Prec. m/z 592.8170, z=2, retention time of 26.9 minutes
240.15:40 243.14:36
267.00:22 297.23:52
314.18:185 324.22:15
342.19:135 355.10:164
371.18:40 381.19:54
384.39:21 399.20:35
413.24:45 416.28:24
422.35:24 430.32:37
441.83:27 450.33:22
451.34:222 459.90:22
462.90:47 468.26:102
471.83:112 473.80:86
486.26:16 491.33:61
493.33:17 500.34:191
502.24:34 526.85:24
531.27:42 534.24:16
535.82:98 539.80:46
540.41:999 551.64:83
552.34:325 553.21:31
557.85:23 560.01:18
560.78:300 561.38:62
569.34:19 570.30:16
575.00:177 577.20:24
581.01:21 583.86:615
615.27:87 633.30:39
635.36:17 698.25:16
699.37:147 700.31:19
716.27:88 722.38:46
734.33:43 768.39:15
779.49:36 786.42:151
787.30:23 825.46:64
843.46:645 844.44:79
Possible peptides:
* GGAGVGSM(+15.99)TK(+304.21) (prob. 99%)
Calculated mass: 1183.6192 Da
Error: +0.2 ppm
Share of listed intensity explained: 56%
Bonds covered: 8 of 9
Measured neutral mass: 1183.619 Da
Order not fixed by the main ion series: none
Fragment matches: 243.14 (b4) | 314.18 (a5) | 342.19 (b5) | 371.18 (a6) | 381.19 (b6-H2O) | 399.20 (b6) | 451.34 (y1) | 468.26 (b7-H2O) | 471.83 (y6²⁺) | 486.26 (b7) | 500.34 (y7²⁺) | 535.82 (y8²⁺) | 552.34 (y2) | 553.21 (y2 M+1) | 583.86 (p-H2O²⁺) | 615.27 (b8-H2O) | 633.30 (b8) | 699.37 (y3) | 700.31 (y3 M+1) | 716.27 (b9-H2O) | 734.33 (b9) | 786.42 (y4) | 787.30 (y4 M+1) | 825.46 (y5-H2O) | 843.46 (y5) | 844.44 (y5 M+1)

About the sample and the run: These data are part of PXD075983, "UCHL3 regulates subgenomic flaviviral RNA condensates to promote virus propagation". Taxonomy: Homo sapiens. Sample conditions: strain: HEK293; material: streptavidin pulldown of cell lysate; extract: biotinylated proteins (BASU proximity labelling, streptavidin enrichment); mixed conditions: ZIKV sfRNA-BoxB or control RNA motif, Zika virus or mock infection. Protease for the digest: trypsin. MS instrument: Q Exactive HF | fragmentation: CID. Fragments were measured at unit resolution, so match them within 0.5 m/z.